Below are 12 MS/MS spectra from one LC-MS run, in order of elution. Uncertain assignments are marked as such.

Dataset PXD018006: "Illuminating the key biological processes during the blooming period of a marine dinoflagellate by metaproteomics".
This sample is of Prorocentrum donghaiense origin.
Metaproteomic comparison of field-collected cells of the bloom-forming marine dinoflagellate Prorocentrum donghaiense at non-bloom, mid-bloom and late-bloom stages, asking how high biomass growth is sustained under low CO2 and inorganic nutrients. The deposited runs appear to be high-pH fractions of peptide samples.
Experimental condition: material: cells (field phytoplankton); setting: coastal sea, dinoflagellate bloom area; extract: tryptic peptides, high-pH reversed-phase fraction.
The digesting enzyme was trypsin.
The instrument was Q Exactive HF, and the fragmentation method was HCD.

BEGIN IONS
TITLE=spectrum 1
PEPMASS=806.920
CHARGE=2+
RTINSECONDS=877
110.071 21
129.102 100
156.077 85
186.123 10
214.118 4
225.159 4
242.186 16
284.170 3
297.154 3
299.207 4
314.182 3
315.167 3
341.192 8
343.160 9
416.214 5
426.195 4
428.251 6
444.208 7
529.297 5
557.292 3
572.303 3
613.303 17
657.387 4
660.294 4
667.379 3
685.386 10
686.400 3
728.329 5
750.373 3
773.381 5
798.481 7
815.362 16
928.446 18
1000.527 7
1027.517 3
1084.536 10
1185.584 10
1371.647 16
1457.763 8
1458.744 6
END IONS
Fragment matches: no assignments
Candidates: no peptide assigned
Neutral mass: 1611.825 Da

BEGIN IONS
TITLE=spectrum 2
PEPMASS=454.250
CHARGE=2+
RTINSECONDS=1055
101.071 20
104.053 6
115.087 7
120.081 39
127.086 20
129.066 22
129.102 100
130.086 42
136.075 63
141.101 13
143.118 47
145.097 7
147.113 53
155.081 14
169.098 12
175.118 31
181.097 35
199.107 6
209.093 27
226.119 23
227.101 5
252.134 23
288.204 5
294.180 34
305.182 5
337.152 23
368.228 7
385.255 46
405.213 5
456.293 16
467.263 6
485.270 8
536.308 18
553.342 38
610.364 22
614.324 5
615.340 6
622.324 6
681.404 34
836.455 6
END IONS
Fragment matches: y1 (147.113) | y2 (294.180) | y4 (536.308) | y7 (836.455) | b2 (129.066) | b5 (485.270) | b6 (614.324) | y1-H2O (129.102) | y1-NH3 (130.086) | y3-H2O (405.213) | b5-H2O (467.263) | a2 (101.071) | immonium F (120.081)
Candidates:
* AGDKLEFK (confidence 0.99)
Cleavages seen: 6 of 7; Neutral mass: 906.485 Da; Order taken from the database: D3-K4

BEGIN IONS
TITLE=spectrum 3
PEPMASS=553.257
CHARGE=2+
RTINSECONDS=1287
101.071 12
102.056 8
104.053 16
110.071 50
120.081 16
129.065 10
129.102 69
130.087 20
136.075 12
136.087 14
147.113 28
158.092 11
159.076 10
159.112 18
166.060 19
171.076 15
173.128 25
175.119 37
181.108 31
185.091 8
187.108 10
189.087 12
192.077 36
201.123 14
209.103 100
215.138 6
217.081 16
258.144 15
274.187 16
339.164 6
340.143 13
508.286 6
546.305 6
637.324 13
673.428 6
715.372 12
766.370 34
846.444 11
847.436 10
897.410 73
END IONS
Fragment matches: no assignments
Candidates: unknown
Neutral mass: 1104.499 Da

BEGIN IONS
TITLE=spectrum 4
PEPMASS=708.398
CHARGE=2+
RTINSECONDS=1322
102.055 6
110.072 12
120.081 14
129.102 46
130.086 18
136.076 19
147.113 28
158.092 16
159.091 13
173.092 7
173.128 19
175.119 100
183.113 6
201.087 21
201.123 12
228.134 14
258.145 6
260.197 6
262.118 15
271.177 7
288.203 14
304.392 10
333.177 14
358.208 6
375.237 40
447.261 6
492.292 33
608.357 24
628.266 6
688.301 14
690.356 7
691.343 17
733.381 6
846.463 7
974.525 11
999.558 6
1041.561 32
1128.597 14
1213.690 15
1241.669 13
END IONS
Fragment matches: no assignments
Candidates: unidentified
Neutral mass: 1414.781 Da

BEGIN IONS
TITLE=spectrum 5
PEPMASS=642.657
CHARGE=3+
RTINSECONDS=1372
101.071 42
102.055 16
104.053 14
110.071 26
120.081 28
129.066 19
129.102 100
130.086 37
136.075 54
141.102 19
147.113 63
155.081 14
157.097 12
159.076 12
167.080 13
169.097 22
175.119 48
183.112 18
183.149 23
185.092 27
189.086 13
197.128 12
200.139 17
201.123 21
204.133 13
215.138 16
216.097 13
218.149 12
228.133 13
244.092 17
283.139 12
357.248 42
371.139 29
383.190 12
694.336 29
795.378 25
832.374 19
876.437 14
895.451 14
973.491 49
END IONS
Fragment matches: y1 (147.113) | y2 (218.149) | y10 (876.437) | y11 (973.491) | b2 (228.133) | y1-H2O (129.102) | y1-NH3 (130.086) | y2-NH3 (201.123) | a1 (101.071) | a2 (200.139)
Candidates:
* QVSSPGPAASAPSGDSIGAAAK (confidence 0.60)
* another sequence or form (confidence 0.40)
Neutral mass: 1924.949 Da

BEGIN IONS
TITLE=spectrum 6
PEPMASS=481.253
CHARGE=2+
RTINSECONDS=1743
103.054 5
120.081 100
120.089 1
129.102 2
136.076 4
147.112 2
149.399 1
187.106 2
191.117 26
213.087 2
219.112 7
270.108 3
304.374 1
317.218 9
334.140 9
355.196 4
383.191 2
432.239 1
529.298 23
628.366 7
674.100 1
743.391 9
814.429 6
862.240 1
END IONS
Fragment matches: y1 (147.112) | y3 (317.218) | y5 (529.298) | y6 (628.366) | y7 (743.391) | y8 (814.429) | b2 (219.112) | b3 (334.140) | y1-H2O (129.102) | a2 (191.117) | PN[Deamidated] internal (213.087) | PN[Deamidated]G internal (270.108) | ADVP internal (383.191) | immonium F (120.081)
Candidates:
* FADVPN[Deamidated]GLK (confidence 0.99)
Cleavages seen: 6 of 8; Neutral mass: 960.491 Da; Order taken from the database: P5-N6, G7-L8

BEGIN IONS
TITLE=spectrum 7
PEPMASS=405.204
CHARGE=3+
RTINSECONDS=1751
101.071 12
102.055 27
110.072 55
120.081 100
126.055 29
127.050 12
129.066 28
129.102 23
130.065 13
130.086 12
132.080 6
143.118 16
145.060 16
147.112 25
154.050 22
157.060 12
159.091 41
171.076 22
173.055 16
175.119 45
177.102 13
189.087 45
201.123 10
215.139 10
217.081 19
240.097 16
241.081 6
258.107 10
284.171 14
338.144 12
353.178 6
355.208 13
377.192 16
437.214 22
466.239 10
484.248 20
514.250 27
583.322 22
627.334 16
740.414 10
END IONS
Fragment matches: y1 (147.112) | y2 (284.171) | y3 (355.208) | y4 (484.248) | y5 (583.322) | b2 (173.055) | y1-H2O (129.102) | y1-NH3 (130.086) | y4-H2O (466.239) | a2 (145.060) | EAH internal (338.144) | VEAH internal (437.214) | immonium E (102.055) | immonium H (110.072) | immonium W (159.091)
Candidates:
* DGGLTWVEAHK via the M+1 peak (confidence 0.99)
Cleavages seen: 6 of 10; Neutral mass: 1212.590 Da (M+1 peak); Order taken from the database: D1-G2, G3-W6

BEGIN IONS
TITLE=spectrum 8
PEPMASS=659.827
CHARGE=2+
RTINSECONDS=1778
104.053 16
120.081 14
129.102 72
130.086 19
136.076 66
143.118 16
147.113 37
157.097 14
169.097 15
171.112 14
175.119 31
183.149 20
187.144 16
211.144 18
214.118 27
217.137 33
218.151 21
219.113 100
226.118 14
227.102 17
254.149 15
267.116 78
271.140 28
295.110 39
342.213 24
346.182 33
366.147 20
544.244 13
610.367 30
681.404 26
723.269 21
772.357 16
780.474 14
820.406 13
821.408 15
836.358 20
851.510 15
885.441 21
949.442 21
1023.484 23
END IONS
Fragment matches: y1 (175.119) | y3 (346.182) | y6 (723.269) | y7 (836.358) | y8 (949.442) | b2 (157.097) | b3 (214.118) | b4 (271.140) | y5-CH4SO (544.244) | y7-CH4SO (772.357) | y8-CH4SO (885.441) | a2 (129.102) | immonium M (104.053)
Candidates:
* GVGGVLLDM[Oxidation]N[Deamidated]GNR (confidence 0.95)
Cleavages seen: 8 of 12; Neutral mass: 1317.639 Da; Order taken from the database: G1-V2, D8-N10, G11-N12

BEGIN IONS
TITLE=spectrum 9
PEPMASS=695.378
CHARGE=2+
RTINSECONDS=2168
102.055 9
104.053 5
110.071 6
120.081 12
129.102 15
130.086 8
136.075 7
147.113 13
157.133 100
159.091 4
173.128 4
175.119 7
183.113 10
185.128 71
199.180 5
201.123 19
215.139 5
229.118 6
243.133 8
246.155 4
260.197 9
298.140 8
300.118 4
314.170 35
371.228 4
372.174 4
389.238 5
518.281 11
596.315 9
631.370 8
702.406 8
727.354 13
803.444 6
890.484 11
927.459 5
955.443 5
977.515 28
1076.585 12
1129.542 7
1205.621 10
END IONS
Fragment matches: no assignments
Candidates: no confident match
Neutral mass: 1388.741 Da

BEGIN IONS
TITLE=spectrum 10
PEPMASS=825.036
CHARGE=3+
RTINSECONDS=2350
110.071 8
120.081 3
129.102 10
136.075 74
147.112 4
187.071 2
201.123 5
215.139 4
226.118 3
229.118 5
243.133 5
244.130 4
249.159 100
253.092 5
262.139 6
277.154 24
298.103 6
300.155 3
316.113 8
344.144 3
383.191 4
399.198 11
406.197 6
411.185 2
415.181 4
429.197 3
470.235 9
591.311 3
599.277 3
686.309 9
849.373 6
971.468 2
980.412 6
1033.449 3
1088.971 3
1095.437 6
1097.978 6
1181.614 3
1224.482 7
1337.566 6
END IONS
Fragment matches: y1 (147.112) | y2 (262.139) | y3 (399.198) | y4 (470.235) | y5 (599.277) | y6 (686.309) | y7 (849.373) | y8 (980.412) | y9 (1095.437) | y10 (1224.482) | y11 (1337.566) | y18++ (1033.449) | y19++ (1097.978) | b2 (277.154) | b3 (406.197) | y1-H2O (129.102) | y2-H2O (244.130) | y19-H2O++ (1088.971) | a2 (249.159) | AD internal (187.071) | DI-CO internal (201.123) | IE-CO internal (215.139) | DI internal (229.118) | IE internal (243.133) | HD internal (253.092) | EAD-H2O internal (298.103) | ADI internal (300.155) | EAD internal (316.113) | DID internal (344.144) | ADID internal (415.181) | IEAD internal (429.197) | immonium H (110.071) | immonium Y (136.075)
Candidates:
* YIEADIDADKLEDMYSEAHDK via the M+2 peak (confidence 0.99)
Cleavages seen: 13 of 20; Neutral mass: 2472.086 Da (M+2 peak); Order taken from the database: Y1-I2, A4-K10

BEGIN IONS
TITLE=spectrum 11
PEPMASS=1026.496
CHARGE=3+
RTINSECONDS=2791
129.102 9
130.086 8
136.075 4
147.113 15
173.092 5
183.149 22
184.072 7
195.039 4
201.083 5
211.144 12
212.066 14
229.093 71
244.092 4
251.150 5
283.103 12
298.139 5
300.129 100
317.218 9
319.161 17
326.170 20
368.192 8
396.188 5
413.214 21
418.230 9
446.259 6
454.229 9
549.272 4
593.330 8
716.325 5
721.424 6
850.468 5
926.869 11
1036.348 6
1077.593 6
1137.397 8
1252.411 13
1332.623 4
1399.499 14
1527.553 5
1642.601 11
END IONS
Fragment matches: y1 (147.113) | y3 (317.218) | y4 (446.259) | y5 (593.330) | y6 (721.424) | y7 (850.468) | y9 (1077.593) | b2 (229.093) | b3 (300.129) | b4 (413.214) | y1-H2O (129.102) | y1-NH3 (130.086) | b2-NH3 (212.066) | b3-NH3 (283.103) | b4-NH3 (396.188) | EN internal (244.092)
Candidates:
* NNAIVGNIGHFDN[Deamidated]EIEMENLEKFEGIK via the M+2 peak (confidence 0.50)
* NNAIVGN[Deamidated]IGHFDNEIEMENLEKFEGIK via the M+2 peak (confidence 0.35)
* NNAIVGNIGHFDNEIEMENLEKFEGIK via the M+3 peak (confidence 0.05)
The 1 Da shift has two readings: isotope or deamidation.
Neutral mass: 3076.466 Da (M+2 peak)

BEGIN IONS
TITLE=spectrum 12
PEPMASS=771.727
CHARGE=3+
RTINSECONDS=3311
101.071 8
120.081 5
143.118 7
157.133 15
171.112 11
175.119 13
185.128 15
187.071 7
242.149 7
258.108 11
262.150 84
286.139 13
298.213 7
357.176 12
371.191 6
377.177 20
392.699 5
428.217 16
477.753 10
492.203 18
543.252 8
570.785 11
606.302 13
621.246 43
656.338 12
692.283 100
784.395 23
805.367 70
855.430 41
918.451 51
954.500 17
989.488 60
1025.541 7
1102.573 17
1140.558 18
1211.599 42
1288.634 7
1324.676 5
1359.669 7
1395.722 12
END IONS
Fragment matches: y1 (175.119) | y2 (262.150) | y9 (1102.573) | b2 (242.149) | b8 (954.500) | b8++ (477.753) | b9 (1025.541) | b10 (1140.558) | b10++ (570.785) | b11 (1211.599) | b11++ (606.302) | a1 (101.071) | ADA internal (258.108)
Candidates:
* QLQGELERADAERVE[Methyl]LEASR (confidence 0.10)
* QLQGELERADAERVELE[Methyl]ASR (confidence 0.10)
* QLQGELERADAE[Methyl]RVELEASR (confidence 0.10)
* QLQGELERADAER[Methyl]VELEASR (confidence 0.05)
* another sequence or form (confidence 0.65)
The fragments leave the site open.
Neutral mass: 2312.159 Da